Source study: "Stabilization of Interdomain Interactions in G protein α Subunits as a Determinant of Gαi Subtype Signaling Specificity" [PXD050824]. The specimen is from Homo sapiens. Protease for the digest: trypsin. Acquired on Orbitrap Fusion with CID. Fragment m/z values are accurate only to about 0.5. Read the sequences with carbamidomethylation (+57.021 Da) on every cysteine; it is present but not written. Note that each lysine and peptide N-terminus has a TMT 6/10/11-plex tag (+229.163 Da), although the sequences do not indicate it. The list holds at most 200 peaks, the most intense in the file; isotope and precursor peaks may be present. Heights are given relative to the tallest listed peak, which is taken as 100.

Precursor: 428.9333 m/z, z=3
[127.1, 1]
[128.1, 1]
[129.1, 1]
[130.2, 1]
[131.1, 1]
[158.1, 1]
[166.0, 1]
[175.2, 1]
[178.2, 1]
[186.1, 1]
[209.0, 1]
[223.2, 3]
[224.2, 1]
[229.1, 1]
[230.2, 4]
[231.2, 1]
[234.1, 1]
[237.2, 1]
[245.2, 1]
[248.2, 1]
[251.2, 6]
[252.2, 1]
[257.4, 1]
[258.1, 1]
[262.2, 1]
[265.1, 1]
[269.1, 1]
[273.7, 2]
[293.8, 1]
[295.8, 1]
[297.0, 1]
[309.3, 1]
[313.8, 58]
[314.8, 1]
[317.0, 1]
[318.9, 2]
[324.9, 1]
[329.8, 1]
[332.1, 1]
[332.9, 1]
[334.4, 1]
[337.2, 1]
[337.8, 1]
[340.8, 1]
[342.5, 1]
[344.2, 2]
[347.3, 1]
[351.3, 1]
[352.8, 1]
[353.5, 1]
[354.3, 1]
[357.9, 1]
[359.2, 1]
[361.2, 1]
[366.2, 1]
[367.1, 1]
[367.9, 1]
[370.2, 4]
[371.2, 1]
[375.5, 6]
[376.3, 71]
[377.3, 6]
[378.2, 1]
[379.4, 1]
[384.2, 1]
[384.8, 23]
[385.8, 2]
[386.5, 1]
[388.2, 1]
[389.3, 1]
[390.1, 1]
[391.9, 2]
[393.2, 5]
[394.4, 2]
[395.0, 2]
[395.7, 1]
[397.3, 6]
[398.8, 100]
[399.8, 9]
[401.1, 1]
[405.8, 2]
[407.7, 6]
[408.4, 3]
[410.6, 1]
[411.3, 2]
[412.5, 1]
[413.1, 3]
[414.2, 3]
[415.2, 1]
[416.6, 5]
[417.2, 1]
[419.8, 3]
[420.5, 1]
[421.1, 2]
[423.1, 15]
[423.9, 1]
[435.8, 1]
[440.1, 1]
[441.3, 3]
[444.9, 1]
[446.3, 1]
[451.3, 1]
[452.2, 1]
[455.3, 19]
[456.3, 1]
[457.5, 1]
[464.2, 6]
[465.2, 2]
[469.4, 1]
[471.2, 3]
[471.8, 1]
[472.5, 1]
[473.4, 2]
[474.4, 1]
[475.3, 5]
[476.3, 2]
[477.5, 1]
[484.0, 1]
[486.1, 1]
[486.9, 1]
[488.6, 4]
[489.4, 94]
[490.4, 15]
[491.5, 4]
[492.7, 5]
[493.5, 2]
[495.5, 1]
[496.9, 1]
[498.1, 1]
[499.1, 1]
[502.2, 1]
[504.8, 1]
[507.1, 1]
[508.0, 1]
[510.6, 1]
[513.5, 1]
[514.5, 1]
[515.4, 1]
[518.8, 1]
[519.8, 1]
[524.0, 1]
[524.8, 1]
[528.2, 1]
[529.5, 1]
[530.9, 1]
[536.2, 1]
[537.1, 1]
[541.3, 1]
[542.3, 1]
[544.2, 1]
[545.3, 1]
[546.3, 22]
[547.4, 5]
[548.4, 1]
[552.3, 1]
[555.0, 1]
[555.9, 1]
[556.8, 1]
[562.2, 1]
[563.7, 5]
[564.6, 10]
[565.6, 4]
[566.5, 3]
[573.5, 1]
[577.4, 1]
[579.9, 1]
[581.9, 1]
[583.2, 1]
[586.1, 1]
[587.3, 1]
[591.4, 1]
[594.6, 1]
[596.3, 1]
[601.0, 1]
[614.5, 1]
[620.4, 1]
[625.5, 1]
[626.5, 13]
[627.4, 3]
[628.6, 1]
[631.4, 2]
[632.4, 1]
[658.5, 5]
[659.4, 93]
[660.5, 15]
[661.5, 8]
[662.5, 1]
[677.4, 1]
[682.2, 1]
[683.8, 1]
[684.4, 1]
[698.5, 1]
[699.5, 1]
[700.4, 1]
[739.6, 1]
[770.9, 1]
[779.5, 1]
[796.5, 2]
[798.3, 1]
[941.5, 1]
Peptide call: NMALHLK (99%)
PTMs: only the fixed ones | Precursor error: -0.7 ppm | Bonds covered: 5 of 6 | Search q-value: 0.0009 | Protein: Girdin (CCDC88A, Q3V6T2) | Position in protein: 192-198 | Protein's organism: Homo sapiens | Measured neutral mass: 1283.778 Da | Residues the ladder does not order: N1-M2
Assigned peaks: 313.8 -> y3^2 | 370.2 -> y4^2 | 376.3 -> y1 | 377.3 -> y1 isotope | 398.8 -> b5^2 | 423.1 -> precursor-H2O^3 | 455.3 -> b6^2 | 475.3 -> b2 | 476.3 -> b2 isotope | 489.4 -> y2 | 490.4 -> y2 isotope | 546.3 -> b3 | 547.4 -> b3 isotope | 626.5 -> y3 | 627.4 -> y3 isotope | 659.4 -> b4 | 660.5 -> b4 isotope | 796.5 -> b5